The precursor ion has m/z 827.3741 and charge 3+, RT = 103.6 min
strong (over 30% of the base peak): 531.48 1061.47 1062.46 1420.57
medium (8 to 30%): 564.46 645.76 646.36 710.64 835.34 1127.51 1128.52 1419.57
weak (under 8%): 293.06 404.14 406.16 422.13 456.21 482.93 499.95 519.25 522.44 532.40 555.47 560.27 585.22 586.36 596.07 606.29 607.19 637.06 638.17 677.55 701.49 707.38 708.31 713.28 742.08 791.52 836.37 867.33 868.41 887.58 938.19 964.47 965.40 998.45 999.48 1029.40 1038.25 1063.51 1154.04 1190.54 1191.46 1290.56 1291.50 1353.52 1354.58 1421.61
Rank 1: [TMT6plex]-DGSAFQYEYEPPC[Carbamidomethyl]TSLC[Carbamidomethyl]AR (confident)
Mods: a TMT 6/10/11-plex tag on the N-terminus, carbamidomethylation on C13 and carbamidomethylation on C17; Molecular formula: C104[13C]4H159N26[15N]O36S2; Calculated mass: 2479.0987 Da; Precursor error: +0.7 ppm; Matched intensity: 66%; Backbone bonds with an ion: 11 of 18; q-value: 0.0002; Protein match: Adrenocortical dysplasia protein homolog (ACD, Q96AP0); Stretches of unproven order: D1-A4, F5-Q6, C13-T14, C17-R19
Peak annotations: 406.16 y3, 482.93 y8²⁺, 519.25 y4, 531.48 y9²⁺, 560.27 b4, 564.46 b8²⁺, 606.29 y5, 607.19 y5 M+1, 645.76 b9²⁺, 677.55 y11²⁺, 710.64 b10²⁺, 835.34 b6, 836.37 b6 M+1, 867.33 y7, 964.47 y8, 965.40 y8 M+1, 998.45 b7, 999.48 b7 M+1, 1061.47 y9, 1127.51 b8, 1128.52 b8 M+1, 1190.54 y10, 1191.46 y10 M+1, 1290.56 b9, 1419.57 b10

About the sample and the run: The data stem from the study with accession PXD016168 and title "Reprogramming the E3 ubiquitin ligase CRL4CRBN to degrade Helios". In terms of species, the sample is from Homo sapiens. Recorded for this sample: run type: fraction series; strain: Jurkat; material: cells; health: T-cell acute lymphoblastic leukemia cell line; time: 4 hours; tmt channels: vehicle (DMSO) x3, ALV1 1 µM, ALV2 1 µM; fraction: 5. The enzyme used for digestion was trypsin. Precursors were fragmented using CID; instrument: Orbitrap Fusion Lumos. Fragment masses are of low resolution, good to about 0.5 m/z.